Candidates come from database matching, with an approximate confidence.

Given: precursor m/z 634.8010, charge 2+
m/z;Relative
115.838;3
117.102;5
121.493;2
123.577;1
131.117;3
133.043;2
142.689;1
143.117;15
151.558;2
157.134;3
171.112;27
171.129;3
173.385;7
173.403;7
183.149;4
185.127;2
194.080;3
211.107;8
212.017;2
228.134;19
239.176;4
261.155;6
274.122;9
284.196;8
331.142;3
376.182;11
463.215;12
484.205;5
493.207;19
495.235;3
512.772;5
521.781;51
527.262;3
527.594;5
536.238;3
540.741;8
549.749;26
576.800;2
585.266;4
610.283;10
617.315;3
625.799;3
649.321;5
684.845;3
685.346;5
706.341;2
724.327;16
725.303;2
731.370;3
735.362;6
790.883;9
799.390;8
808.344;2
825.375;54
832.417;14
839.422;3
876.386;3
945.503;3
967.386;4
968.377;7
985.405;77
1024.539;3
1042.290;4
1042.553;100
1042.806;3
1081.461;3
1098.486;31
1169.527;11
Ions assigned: 261.155 y3, 376.182 y4, 463.215 y5, 610.283 y6, 724.327 y7, 825.375 y8, 985.405 y9, 493.207 y9^2, 1098.486 y10, 549.749 y10^2, 1169.527 y11, 585.266 y11^2, 171.112 b2, 284.196 b3, 808.344 y8-NH3, 967.386 y9-H2O, 968.377 y9-NH3, 484.205 y9-H2O^2, 1081.461 y10-NH3, 540.741 y10-H2O^2, 527.262 b5-H2O, 876.386 b8-NH3, 143.117 a2, 625.799 p-H2O^2, 157.134 int AI-CO, 185.127 int AI, 274.122 int IC[Carbamidomethyl], 133.043 imm. C(cam)
Best candidate: VAIC[Carbamidomethyl]TNFSN[Deamidated]GGK (prob. 99%)
Modifications: carbamidomethylation on C4 and deamidation on N9 | Theoretical neutral mass: 1267.5867 Da | Precursor error: +0.6 ppm | Share of listed intensity explained: 54% | Bond coverage: 9 of 11 | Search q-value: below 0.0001 | Protein match: Formate--tetrahydrofolate ligase (fhs, A0A0D8FUQ0) | Residues: 411-422 | Species: Ferrimicrobium acidiphilum | Residues the ladder does not order: G10-K12

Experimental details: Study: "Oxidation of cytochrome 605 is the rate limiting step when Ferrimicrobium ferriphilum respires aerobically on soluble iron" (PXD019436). The sample originates from Ferrimicrobium acidiphilum DSM 19497. Experimental condition: run type: fraction series; strain: DSM 19497; material: cells; fraction: basic reverse phase fraction 08. Digestion: trypsin. Data were collected with HCD fragmentation on Orbitrap Fusion.